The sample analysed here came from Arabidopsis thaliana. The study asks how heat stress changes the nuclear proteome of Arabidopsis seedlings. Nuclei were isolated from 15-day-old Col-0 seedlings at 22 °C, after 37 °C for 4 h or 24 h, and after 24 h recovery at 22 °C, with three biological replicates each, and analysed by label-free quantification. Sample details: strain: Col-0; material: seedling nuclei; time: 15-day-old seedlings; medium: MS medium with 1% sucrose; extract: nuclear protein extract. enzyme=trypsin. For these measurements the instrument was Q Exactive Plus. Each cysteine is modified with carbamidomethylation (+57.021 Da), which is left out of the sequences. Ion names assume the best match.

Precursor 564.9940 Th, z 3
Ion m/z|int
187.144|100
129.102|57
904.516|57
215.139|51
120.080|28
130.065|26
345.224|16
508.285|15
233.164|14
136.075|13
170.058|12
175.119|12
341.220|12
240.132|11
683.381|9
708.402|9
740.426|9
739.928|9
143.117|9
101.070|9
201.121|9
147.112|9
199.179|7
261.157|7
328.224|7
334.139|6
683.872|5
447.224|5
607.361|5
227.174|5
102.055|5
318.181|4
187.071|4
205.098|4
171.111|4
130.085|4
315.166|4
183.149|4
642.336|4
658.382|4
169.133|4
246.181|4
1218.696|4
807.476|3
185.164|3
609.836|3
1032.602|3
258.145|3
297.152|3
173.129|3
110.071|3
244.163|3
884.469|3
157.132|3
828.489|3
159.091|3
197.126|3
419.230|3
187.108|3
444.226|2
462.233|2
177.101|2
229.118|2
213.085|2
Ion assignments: no assignments
Peptide call: none found